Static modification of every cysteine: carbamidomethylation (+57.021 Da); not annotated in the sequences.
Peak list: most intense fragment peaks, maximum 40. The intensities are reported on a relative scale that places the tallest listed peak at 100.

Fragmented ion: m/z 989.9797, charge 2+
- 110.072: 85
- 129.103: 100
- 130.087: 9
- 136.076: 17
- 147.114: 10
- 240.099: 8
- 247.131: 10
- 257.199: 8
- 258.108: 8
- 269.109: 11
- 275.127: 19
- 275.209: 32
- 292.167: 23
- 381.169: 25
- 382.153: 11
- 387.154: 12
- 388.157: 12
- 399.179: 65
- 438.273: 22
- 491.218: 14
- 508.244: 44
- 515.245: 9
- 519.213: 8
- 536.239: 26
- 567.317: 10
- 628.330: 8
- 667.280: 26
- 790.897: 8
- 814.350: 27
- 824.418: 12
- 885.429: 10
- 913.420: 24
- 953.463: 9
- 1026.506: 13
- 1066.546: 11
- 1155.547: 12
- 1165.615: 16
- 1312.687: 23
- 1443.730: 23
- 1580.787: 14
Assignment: FNHHMFVLEQEEYKK (prob. 0.99)
Bonds covered: 11 of 14 | Neutral mass: 1977.945 Da | Stretches of unproven order: F1-H3, Q10-E11
Annotation: Imm-H (110.07), y1-H2O (129.10), y1-NH3 (130.09), Imm-Y (136.08), y1 (147.11), internal EQ-H2O (240.10), internal HH-CO (247.13), y2-H2O (257.20), internal EQ (258.11), internal HM (269.11), internal HH (275.13), y2 (275.21), internal YK (292.17), b3-H2O (381.17), b3-NH3 (382.15), internal EQE (387.15), b3 (399.18), y3 (438.27), a4 (508.24), internal HMFV (515.25), b4-NH3 (519.21), b4 (536.24), y4 (567.32), b5 (667.28), y12^2 (790.90), b6 (814.35), y6 (824.42), a7 (885.43), b7 (913.42), y7 (953.46), b8 (1026.51), y8 (1066.55), b9 (1155.55), y9 (1165.62), y10 (1312.69), y11 (1443.73), y12 (1580.79)

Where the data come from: Sample organism: Homo sapiens. Sample details: clinical group: histologically normal; time: adult; material: heart; extract: basic reversed-phase peptide fractionation; method: basic reversed-phase fractionation, LTQ Orbitrap Velos; fraction: 22. Peptides were fragmented with HCD.